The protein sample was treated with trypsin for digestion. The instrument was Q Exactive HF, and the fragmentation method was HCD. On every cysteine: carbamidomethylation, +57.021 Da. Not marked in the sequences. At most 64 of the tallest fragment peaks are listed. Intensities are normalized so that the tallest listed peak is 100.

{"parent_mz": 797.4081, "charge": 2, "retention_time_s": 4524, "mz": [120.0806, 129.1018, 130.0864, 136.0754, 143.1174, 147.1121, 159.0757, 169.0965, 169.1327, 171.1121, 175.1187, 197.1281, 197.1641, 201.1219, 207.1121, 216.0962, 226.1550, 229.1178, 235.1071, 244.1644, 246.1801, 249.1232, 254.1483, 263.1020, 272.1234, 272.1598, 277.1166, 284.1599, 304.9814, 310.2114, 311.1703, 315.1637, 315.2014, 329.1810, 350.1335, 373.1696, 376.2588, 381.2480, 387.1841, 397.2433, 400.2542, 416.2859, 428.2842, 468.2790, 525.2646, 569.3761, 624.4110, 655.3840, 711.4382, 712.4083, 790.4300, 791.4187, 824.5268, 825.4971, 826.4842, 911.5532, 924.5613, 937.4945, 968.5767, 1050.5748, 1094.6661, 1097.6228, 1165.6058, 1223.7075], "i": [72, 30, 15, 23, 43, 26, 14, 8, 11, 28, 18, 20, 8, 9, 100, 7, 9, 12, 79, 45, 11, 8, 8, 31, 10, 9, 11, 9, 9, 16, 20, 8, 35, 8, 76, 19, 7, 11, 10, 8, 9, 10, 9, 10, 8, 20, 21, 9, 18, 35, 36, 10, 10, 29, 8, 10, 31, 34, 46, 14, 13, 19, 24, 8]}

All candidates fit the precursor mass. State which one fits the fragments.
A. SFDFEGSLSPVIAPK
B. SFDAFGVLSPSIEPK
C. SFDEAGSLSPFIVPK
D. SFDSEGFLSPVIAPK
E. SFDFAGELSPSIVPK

A; SFDFEGSLSPVIAPK.

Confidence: very strong, 99%
Ions assigned: 120.08 (imm F); 129.10 (y1-H2O); 130.09 (y1-NH3); 147.11 (y1); 169.10 (internal AP); 169.13 (internal PV-CO); 197.13 (internal PV); 201.12 (internal SL); 207.11 (a2); 226.16 (y2-H2O); 235.11 (b2); 244.16 (y2); 249.12 (internal FE-CO); 263.10 (internal FD); 277.12 (internal FE); 284.16 (internal SPV); 310.21 (internal PVI); 315.20 (y3); 350.13 (b3); 381.25 (internal PVIA); 387.18 (internal EGSL); 397.24 (internal LSPV); 428.28 (y4); 624.41 (y6); 711.44 (y7); 824.53 (y8); 911.55 (y9); 968.58 (y10); 1097.62 (y11)